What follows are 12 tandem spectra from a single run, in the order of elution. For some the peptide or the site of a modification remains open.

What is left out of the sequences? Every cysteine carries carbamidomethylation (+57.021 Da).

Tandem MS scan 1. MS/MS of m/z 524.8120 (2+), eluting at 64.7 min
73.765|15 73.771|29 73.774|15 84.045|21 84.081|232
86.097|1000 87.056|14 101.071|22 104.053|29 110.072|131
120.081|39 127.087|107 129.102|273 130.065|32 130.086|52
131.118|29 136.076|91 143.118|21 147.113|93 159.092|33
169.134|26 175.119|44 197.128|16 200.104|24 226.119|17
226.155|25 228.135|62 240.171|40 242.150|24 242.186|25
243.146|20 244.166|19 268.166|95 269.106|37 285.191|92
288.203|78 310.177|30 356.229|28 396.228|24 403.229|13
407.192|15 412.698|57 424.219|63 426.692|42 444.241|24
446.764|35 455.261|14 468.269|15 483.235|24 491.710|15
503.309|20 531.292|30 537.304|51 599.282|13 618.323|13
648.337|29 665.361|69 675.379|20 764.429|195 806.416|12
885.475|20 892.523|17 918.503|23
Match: [+43.0058]-IKVQINYK [0.80]; else IK[+43.0058]VQINYK [0.05]
These differ only in where the modification sits.
Protein: Vitellogenin (NEMVEDRAFT_v1g205229, A7S177)
Fragment matches (best match):
immonium Q-NH3: 84.045
immonium K-NH3: 84.081
immonium L/I: 86.097
immonium N: 87.056
immonium Q: 101.071
a1: 129.102
y1-NH3: 130.086
immonium Y: 136.076
y1: 147.113
internal-VQ: 228.135
internal-QI: 242.150
b2-NH3: 268.166
b2: 285.191
y2: 310.177
internal-KVQ: 356.229
y3-NH3: 407.192
y3: 424.219
y7^2: 446.764
internal-VQIN: 455.261
y4: 537.304
y5-NH3: 648.337
y5: 665.361
y6: 764.429
b7-NH3: 885.475
y7: 892.523

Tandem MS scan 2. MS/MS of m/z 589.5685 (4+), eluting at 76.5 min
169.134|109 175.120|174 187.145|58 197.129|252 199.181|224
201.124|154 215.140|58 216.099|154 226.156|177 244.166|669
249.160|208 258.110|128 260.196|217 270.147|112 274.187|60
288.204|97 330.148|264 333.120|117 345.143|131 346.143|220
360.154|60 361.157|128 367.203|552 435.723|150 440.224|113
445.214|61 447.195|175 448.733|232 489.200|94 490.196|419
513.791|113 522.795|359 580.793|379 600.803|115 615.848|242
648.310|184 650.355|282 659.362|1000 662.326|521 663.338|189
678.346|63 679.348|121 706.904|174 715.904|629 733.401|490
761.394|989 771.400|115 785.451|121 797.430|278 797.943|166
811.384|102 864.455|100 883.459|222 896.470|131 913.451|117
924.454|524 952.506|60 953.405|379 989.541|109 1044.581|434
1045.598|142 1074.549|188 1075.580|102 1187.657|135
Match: IYRDNVYLSSVPTRFTPTPK picked at isotope +1 [0.90]
Calculated mass: 2353.2430 Da; Share of listed intensity explained: 52%; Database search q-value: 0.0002; Protein: 3-keto-disaccharide hydrolase domain-containing protein (NEMVEDRAFT_v1g246689, A7SQ30)
Fragment matches:
internal-VP-CO: 169.134
internal-VP: 197.129
internal-LS: 201.124
y2-H2O: 226.156
y2: 244.166
a2: 249.160
y9-H2O^2: 513.791
y9^2: 522.795
y11^2: 615.848
y12-H2O^2: 650.355
y12^2: 659.362
b5: 662.326
y13-H2O^2: 706.904
y13^2: 715.904
a6: 733.401
b6: 761.394
y14^2: 797.430
b7: 924.454
y17-H2O^2: 952.506
y9: 1044.581

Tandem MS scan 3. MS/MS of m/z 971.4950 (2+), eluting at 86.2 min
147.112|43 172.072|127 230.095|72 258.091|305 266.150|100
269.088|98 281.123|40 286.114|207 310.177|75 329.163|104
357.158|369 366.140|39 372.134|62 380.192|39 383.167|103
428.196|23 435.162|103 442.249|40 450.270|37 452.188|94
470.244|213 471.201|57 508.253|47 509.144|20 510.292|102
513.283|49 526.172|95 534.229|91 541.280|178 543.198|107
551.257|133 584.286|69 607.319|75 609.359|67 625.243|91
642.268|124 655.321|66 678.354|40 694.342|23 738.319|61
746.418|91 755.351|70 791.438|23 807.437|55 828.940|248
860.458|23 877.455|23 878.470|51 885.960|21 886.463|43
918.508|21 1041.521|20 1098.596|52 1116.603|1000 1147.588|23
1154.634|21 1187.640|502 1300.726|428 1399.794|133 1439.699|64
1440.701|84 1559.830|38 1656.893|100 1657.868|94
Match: [+43.0058]-QNPCVLAPTTAHVSLYK [0.85]; else anything else [0.15]
Calculated mass: 1940.9778 Da; Precursor mass error: -1.2 ppm; Share of listed intensity explained: 78%; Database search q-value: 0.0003
Fragment matches:
y1: 147.112
b1: 172.072
internal-PC-CO: 230.095
internal-PC: 258.091
b2-NH3: 269.088
b2: 286.114
y2: 310.177
internal-PCV: 357.158
b3-NH3: 366.140
internal-NPC: 372.134
b3: 383.167
internal-PCVL: 470.244
internal-NPCV: 471.201
internal-PTTAH: 508.253
y4: 510.292
b4-NH3: 526.172
internal-PCVLA: 541.280
b4: 543.198
internal-PTTAHV: 607.319
y5: 609.359
b5-NH3: 625.243
b5: 642.268
b6-NH3: 738.319
y6: 746.418
b6: 755.351
y15^2: 828.940
y16-NH3^2: 877.455
y16^2: 885.960
y16^2 13C: 886.463
y8: 918.508
y10-H2O: 1098.596
y10: 1116.603
y11: 1187.640
y12: 1300.726
y13: 1399.794
y14: 1559.830
y15: 1656.893

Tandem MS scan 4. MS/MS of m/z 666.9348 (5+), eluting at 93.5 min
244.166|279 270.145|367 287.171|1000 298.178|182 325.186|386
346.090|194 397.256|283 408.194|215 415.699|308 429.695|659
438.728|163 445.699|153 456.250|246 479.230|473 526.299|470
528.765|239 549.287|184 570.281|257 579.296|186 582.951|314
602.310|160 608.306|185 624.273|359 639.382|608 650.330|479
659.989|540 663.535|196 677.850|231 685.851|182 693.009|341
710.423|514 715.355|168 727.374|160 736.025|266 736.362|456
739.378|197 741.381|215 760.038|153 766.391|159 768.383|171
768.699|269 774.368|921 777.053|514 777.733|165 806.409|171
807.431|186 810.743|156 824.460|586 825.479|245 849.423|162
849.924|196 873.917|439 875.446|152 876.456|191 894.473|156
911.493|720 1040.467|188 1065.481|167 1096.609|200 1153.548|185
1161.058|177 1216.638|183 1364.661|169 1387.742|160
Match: [+43.0058]-GAVHSEPHVVTVNGQHLGDVEDVSNAIEHLK [0.70]; else anything else [0.30]
Fragment matches:
y3: 397.256
b4: 408.194
b8^2: 429.695
y8^2: 456.250
b9^2: 479.230
y4: 526.299
b10^2: 528.765
b11-H2O^2: 570.281
b6: 624.273
y5: 639.382
b19^3: 659.989
precursor-NH3^5: 663.535
b20^3: 693.009
y6: 710.423
b21^3: 736.025
b21^3 13C: 736.362
b22^3: 774.368
y7-NH3: 807.431
y7: 824.460
y8-NH3: 894.473
y8: 911.493
b22^2: 1161.058

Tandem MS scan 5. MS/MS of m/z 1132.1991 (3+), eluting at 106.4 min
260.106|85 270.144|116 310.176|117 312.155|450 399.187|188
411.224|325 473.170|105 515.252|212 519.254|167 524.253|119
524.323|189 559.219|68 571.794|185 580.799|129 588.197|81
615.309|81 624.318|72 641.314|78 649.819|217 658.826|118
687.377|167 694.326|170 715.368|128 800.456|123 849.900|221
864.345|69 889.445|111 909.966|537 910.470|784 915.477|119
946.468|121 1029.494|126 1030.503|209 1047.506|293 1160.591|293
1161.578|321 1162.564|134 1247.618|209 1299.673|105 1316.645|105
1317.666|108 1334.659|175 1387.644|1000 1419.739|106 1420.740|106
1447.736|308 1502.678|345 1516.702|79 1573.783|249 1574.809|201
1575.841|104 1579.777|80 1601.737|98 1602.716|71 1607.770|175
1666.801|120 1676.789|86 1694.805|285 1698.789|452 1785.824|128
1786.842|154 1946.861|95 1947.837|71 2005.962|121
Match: STSSRPTTAGTISSLCSPVDPEMDDLYITYK picked at isotope +2 [0.99]
Calculated mass: 3391.5800 Da; Share of listed intensity explained: 70%; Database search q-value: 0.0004; Protein: 26S proteasome regulatory subunit 6B (NEMVEDRAFT_v1g236753, A7RYL2)
Fragment matches:
y2: 310.176
internal-PVD: 312.155
internal-SPVD: 399.187
y3: 411.224
internal-DPEM: 473.170
b11-H2O^2: 515.252
b5: 519.254
b11^2: 524.253
b12-H2O^2: 571.794
b12^2: 580.799
internal-PEMDD: 588.197
b13-H2O^2: 615.309
b13^2: 624.318
b14-H2O^2: 658.826
y5: 687.377
y11^2: 694.326
b15-H2O^2: 715.368
y6: 800.456
y14^2: 849.900
b9: 889.445
y7: 915.477
b10: 946.468
b11-H2O: 1029.494
y8: 1030.503
b11: 1047.506
b12: 1160.591
b13: 1247.618
b14-H2O: 1316.645
b14: 1334.659
y11: 1387.644
a15: 1419.739
a15 13C: 1420.740
b15: 1447.736
y12: 1502.678
a16: 1579.777
y13: 1601.737
b16: 1607.770
a17: 1666.801
b17-H2O: 1676.789
b17: 1694.805
y14: 1698.789
y15: 1785.824
y15 13C: 1786.842
b20: 2005.962

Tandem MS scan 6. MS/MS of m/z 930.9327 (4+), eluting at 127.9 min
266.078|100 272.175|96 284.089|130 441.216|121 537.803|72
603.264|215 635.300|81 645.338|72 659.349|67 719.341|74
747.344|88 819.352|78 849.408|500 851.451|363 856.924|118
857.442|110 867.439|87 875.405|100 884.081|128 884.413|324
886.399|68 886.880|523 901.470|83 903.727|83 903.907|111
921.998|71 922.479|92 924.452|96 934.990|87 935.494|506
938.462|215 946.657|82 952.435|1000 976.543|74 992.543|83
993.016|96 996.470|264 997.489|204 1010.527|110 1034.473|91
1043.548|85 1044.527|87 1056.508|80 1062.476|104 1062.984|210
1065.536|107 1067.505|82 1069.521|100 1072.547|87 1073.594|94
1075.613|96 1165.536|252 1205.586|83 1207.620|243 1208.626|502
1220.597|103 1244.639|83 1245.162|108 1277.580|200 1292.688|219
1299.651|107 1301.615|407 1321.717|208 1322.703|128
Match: LQQQFGFYGPPQGFGYPGPYGMPHAFPNGFMAGR picked at isotope +2 [0.45]; else LQQQFGFYGPPQ[+0.9840]GFGYPGPYGMPHAFPNGFMAGR picked at isotope +1 [0.45]
Deamidation and a 13C precursor both add about 1 Da.
Protein: K Homology domain-containing protein (NEMVEDRAFT_v1g236828, A7S1C6)
Fragment matches (best match):
y18^3: 635.300
b5: 645.338
y8: 849.408
y16^2: 875.405
y25^3: 884.081
y25^3 13C: 884.413
y17^2: 903.907
y18^2: 952.435
y9: 996.470
y20^2: 1062.476
y20^2 13C: 1062.984
y10: 1067.505
b9: 1069.521
y12: 1301.615

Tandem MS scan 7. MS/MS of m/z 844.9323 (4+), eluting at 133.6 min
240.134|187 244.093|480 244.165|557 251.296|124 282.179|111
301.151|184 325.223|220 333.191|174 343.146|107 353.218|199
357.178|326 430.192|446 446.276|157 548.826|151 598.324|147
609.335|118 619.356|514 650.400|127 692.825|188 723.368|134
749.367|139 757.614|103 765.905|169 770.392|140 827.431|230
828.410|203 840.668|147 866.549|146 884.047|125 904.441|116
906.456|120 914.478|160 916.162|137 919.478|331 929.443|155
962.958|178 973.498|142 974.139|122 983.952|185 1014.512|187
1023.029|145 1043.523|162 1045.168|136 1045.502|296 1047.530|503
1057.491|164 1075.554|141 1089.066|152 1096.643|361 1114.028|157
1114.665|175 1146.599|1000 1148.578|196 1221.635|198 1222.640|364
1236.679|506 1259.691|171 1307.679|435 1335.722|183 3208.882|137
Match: VNRVEGDNESVCDELHLFLSGLELGHLVPK picked at isotope +1 [0.90]
Calculated mass: 3374.6929 Da; Share of listed intensity explained: 15%; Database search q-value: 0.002; Protein: Ankyrin repeat, SAM and basic leucine zipper domain-containing protein 1 (NEMVEDRAFT_v1g199674, A7RNE2)
Fragment matches:
y2: 244.165
y3-H2O: 325.223
b5: 598.324
y6: 650.400
b7: 770.392
b26^3: 974.139
b17^2: 983.952
b18^2: 1057.491
y19^2: 1089.066
b19^2: 1114.028

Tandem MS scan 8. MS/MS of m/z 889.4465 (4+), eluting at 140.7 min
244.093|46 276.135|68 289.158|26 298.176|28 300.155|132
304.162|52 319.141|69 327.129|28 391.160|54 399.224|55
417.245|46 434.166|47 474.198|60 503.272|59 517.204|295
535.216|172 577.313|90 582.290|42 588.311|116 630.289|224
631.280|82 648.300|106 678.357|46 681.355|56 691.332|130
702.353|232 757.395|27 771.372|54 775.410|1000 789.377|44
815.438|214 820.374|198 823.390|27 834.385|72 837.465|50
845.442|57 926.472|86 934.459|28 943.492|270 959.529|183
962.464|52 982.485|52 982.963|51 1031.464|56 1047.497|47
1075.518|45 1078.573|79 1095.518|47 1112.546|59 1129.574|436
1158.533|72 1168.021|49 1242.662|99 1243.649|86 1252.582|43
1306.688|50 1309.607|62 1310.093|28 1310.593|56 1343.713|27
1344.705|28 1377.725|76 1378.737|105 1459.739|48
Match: TTIEAMAAVFGGTQSLHTNSFDEALALPTPFSAR picked at isotope +3 [0.55]; else anything else [0.45]
Fragment matches:
y5^2: 289.158
b3-H2O: 298.176
y5: 577.313
y6: 678.357
y7-H2O: 757.395
b8-H2O: 771.372
y7: 775.410
b8: 789.377
y9: 959.529

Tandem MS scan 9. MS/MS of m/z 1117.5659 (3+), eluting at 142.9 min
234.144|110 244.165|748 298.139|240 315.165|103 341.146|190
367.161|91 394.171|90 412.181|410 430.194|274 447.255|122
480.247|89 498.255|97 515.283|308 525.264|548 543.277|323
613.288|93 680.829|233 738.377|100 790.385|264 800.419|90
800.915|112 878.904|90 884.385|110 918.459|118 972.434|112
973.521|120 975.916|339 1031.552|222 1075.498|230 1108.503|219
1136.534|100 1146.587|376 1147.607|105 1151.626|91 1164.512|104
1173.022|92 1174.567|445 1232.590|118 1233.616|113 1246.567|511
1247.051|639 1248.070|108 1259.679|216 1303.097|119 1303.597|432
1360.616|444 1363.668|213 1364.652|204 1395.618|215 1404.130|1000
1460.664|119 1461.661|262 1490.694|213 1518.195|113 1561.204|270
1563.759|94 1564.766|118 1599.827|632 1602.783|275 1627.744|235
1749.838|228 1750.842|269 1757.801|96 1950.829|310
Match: YFRPSGGYFVWLEFPENIDTQELLNVSK picked at isotope +2 [0.90]
Calculated mass: 3347.6503 Da; Share of listed intensity explained: 22%; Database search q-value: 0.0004
Fragment matches:
y2: 234.144
y4: 447.255
b11^2: 680.829
y14^2: 800.419
y14^2 13C: 800.915
b9: 1075.498
y10: 1146.587
b10: 1174.567
y11: 1259.679
y14: 1599.827
b13: 1602.783
b14: 1749.838
b14 13C: 1750.842

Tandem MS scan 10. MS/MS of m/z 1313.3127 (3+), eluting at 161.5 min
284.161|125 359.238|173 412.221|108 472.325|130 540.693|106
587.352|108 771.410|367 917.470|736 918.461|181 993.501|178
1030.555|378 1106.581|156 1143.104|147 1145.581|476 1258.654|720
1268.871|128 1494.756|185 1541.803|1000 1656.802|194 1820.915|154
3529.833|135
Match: ISPFSYGLQICQVYESGSVYDPSVLDITNDDILAR picked at isotope +3 [0.90]
Calculated mass: 3933.8983 Da; Share of listed intensity explained: 81%; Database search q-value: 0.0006; Protein: 60S acidic ribosomal protein P0 (NEMVEDRAFT_v1g237425, A7SQ36)
Fragment matches:
internal-PSV: 284.161
y3: 359.238
y4: 472.325
y5: 587.352
y14^2: 771.410
y8: 917.470
b9: 993.501
y9: 1030.555
b10: 1106.581
y10: 1145.581
y11: 1258.654
y14: 1541.803
b14: 1656.802

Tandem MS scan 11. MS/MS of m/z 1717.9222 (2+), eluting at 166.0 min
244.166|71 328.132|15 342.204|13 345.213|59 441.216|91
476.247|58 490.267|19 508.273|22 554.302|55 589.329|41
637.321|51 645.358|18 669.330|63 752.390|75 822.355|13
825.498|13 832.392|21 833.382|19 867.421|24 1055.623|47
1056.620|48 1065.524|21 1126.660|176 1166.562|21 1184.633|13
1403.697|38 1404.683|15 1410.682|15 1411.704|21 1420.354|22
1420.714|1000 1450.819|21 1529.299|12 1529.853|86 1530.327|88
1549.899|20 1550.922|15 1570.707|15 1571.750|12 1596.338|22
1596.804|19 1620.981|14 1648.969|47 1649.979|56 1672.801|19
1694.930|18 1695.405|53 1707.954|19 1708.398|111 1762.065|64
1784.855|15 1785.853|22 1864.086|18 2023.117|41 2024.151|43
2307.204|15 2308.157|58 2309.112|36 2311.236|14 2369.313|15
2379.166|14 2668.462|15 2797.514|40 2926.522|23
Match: FLDRLPTLVAPGGIVVLTCPFTWLEEYTPK picked at isotope +2 [0.99]
Calculated mass: 3431.8203 Da; Share of listed intensity explained: 31%; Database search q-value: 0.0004; Protein: Methyltransferase type 11 domain-containing protein (NEMVEDRAFT_v1g178601, A7RJ18)
Fragment matches:
y2: 244.166
y3: 345.213
y4-H2O: 490.267
y4: 508.273
y5: 637.321
b9: 1055.623
b9 13C: 1056.620
y8: 1065.524
b10: 1126.660
y9: 1166.562
y11: 1410.682
b14: 1450.819
y27^2: 1529.299
b15: 1549.899
y12: 1570.707
a16: 1620.981
b16: 1648.969
b16 13C: 1649.979
precursor-NH3^2: 1708.398
b17: 1762.065
y14: 1784.855
y14 13C: 1785.853
b19: 2023.117
y20: 2307.204

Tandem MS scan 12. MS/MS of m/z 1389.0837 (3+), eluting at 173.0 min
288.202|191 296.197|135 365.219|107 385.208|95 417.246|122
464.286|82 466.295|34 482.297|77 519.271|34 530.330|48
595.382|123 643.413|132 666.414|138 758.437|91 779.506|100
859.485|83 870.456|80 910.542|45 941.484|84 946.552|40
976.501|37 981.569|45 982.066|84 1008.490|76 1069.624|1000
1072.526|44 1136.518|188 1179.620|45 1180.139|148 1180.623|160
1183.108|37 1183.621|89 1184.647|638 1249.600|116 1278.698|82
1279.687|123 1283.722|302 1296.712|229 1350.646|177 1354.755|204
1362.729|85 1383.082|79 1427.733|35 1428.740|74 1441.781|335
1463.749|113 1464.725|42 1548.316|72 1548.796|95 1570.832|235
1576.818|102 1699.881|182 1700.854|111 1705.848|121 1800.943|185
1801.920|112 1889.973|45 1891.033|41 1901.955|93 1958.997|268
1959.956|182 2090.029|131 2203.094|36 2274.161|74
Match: not identified

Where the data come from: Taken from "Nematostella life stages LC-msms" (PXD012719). Sample origin: Nematostella vectensis. The digestion used trypsin. Fragmentation was carried out by HCD, with Q Exactive as the instrument.